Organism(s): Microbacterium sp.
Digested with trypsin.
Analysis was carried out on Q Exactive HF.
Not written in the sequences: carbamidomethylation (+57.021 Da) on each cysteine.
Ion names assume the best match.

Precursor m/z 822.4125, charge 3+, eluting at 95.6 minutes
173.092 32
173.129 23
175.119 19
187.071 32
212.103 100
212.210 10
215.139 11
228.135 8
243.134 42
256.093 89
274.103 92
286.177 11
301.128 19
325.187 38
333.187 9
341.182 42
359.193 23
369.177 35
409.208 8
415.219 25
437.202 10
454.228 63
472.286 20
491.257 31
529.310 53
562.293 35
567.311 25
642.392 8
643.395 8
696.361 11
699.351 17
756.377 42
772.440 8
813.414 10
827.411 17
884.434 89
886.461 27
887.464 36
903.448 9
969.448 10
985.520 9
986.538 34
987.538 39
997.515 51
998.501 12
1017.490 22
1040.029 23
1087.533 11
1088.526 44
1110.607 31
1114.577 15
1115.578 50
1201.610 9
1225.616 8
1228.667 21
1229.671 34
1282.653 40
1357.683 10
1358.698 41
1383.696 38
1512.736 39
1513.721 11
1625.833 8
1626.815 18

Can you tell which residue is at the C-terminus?
Arginine, R.

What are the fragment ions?
175.119 = y1 +R; 333.187 = y3 +TG; 491.257 = y5 +SA; 562.293 = y6 +A; 699.351 = y7 +H; 756.377 = y8 +G; 827.411 = y9 +A; 884.434 = y10 +G; 997.515 = y11 +L; 1110.607 = y12 +I; 1225.616 = y13 +D; 1282.653 = y14 +G; 1383.696 = y15 +T; 1512.736 = y16 +E; 1625.833 = y17 +I; 813.414 = y17++; 1040.029 = y21++; 187.071 = b2 +AD; 274.103 = b3 +S; 256.093 = b3-H2O; 369.177 = b4-H2O; 173.092 = internal AT; 212.103 = internal PN; 215.139 = internal LE-CO; 228.135 = internal NL; 243.134 = internal LE; 325.187 = internal IPN; 454.228 = internal PNLE; 567.311 = internal PNLEI

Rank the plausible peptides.
ADSIPNLEIETGDILGAGHASATGR [99%]

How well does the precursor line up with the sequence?
Theoretical m/z 822.4137; mass error -1.5 ppm.

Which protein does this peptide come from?
Fe-S cluster assembly protein SufD (sufD, A0AAJ6AR92, Microbacterium maritypicum), residues 324 to 348.

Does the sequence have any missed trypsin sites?
None were missed.

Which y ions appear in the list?
y1, y3, y5, y6, y7, y8, y9, y10, y11, y12, y13, y14, y15, y16, y17 and y21.